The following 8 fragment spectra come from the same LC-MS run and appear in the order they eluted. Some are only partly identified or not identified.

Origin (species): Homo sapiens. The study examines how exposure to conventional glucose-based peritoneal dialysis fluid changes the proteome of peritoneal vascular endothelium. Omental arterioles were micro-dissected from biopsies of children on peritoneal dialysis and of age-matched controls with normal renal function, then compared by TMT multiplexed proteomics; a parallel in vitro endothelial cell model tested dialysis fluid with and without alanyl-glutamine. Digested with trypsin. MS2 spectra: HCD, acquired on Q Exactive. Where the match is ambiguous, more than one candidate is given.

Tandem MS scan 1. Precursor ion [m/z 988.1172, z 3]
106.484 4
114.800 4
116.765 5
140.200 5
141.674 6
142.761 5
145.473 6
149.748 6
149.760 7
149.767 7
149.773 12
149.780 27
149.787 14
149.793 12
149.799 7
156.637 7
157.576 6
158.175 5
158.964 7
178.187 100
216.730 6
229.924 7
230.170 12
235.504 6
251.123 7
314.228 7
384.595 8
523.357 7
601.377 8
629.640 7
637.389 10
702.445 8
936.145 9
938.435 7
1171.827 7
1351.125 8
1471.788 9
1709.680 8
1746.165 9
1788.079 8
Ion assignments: none made
Peptide: unassigned

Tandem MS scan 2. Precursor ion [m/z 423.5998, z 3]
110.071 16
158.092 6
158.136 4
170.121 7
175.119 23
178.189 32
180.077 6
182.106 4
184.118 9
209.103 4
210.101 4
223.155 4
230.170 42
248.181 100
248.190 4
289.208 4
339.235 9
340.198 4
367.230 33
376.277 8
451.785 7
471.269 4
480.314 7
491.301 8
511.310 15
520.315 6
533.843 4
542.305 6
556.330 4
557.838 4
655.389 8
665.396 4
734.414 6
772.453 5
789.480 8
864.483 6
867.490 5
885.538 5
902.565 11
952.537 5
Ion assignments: none made
Peptide: none found

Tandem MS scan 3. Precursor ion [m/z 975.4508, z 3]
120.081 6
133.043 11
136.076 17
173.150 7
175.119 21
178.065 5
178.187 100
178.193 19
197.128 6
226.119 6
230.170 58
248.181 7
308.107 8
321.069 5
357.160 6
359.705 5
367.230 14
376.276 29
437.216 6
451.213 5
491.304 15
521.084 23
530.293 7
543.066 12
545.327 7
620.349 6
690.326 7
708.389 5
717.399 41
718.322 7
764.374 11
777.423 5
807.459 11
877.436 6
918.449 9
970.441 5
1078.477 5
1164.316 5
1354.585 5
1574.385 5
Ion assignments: none made
Peptide: no peptide assigned

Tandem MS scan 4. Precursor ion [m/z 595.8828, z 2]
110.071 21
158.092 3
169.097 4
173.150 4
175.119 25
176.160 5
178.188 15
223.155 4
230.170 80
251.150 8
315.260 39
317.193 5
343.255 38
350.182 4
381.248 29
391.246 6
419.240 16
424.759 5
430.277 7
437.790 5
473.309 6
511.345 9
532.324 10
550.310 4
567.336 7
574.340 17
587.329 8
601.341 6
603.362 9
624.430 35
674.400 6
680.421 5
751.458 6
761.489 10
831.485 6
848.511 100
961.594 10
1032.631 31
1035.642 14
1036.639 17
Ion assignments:
- y1, 175.119
- y3, 317.193
- y4, 430.277
- y5, 567.336
- y6, 680.421
- y7, 751.458
- y8, 848.511
- y8^2, 424.759
- b1, 343.255
- b3, 511.345
- b4, 624.430
- b5, 761.489
- b5^2, 381.248
- b6^2, 437.790
- b7^2, 473.309
- y1-NH3, 158.092
- y5-NH3, 550.310
- y8-NH3, 831.485
- a1, 315.260
- internal PA, 169.097
- internal LH-CO, 223.155
- internal LH, 251.150
- internal PALH, 419.240
- internal PALHI, 532.324
- internal PALHIA, 603.362
- H immonium, 110.071
- cleaved tag, 230.170
Peptide: [+229.1629]-LPALHIAAR (prob. 99%)
Calculated mass: 1189.7498 Da | Matched intensity: 78% | Bond coverage: 8 of 8 | Order taken from the database: none

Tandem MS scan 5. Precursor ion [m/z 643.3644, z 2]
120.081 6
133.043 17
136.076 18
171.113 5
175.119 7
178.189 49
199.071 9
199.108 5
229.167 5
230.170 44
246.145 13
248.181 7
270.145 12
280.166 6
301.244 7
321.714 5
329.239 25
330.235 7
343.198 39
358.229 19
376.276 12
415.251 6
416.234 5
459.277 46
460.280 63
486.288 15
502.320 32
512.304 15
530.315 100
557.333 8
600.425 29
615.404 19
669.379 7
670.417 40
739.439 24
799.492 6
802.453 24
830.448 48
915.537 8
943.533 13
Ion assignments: none made
Peptide: unknown

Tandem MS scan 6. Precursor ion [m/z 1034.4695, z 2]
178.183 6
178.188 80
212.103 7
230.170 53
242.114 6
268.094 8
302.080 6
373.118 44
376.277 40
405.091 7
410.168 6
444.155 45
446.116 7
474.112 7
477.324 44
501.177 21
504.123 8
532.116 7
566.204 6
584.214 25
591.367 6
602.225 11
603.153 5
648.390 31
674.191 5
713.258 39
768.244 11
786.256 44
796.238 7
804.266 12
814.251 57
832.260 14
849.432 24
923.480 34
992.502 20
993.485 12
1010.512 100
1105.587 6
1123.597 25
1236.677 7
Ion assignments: none made
Peptide: no peptide assigned

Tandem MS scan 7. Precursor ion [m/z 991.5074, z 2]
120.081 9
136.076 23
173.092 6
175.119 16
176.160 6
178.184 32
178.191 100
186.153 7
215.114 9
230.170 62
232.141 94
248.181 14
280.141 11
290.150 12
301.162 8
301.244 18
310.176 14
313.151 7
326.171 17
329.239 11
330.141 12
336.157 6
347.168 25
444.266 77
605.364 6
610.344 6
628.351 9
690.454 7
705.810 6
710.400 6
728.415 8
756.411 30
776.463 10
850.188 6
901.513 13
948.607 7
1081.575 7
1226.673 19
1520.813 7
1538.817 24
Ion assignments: none made
Peptide: no reliable match

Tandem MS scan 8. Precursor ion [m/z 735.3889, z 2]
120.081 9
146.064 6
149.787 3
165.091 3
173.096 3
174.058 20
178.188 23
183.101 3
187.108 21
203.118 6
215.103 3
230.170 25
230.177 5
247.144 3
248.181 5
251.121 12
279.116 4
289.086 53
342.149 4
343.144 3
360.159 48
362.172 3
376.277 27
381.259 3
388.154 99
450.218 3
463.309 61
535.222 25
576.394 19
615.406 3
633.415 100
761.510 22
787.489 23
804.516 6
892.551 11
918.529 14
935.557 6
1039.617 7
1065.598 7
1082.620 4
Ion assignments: none made
Peptide: no peptide assigned